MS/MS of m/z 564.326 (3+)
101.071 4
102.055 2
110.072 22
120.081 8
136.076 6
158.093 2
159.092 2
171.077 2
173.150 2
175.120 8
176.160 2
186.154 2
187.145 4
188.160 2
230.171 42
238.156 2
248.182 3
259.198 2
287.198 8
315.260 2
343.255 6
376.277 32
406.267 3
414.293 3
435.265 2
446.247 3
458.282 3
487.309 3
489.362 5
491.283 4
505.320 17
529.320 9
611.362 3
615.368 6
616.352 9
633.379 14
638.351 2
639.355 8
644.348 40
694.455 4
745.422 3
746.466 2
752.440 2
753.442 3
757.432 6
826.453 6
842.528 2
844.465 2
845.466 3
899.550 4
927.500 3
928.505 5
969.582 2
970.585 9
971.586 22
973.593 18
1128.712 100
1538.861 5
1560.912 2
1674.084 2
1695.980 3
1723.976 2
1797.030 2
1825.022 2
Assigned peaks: 230.17 is tag ion; 644.35 is b4; 376.28 is y1; 505.32 is y2; 633.38 is y3; 616.35 is y3-NH3; 529.32 is b3; 757.43 is b5; 826.45 is b6-H2O; 343.26 is b1; 615.37 is y3-H2O; 101.07 is imm Q; 414.29 is b2; 927.50 is b7-H2O; 487.31 is y2-H2O; 315.26 is a1; 102.06 is imm E; 844.47 is b6; 746.47 is y4
Peptide candidates:
1. (+229.16)-LADDLSTLQEK(+229.16) [99%]
Formula: C68[13C]8H129N15[15N]2O25
Monoisotopic mass: 1689.9555 Da
Bonds covered: 10 of 10
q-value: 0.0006
Protein: Nuclear mitotic apparatus protein 1 (NUMA1, Q14980)
Measured neutral mass: 1689.956 Da
Residues the ladder does not order: none

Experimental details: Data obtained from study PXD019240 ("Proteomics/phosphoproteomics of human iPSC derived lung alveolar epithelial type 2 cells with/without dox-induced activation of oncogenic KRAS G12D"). Species sampled: Homo sapiens. Sample conditions: strain: iPSC line with NKX2-1 GFP and SFTPC tdTomato reporters; material: iPSC-derived alveolar epithelial type 2 cells; genotype: doxycycline-inducible KRAS G12D in AAVS1; extract: whole proteome; tmt mix: doxycycline vs vehicle. Cleavage enzyme: trypsin. Acquisition instrument: Q Exactive HF-X. Peaks come from MaxQuant's processed lists, in which most multiply charged fragments are given as 1+.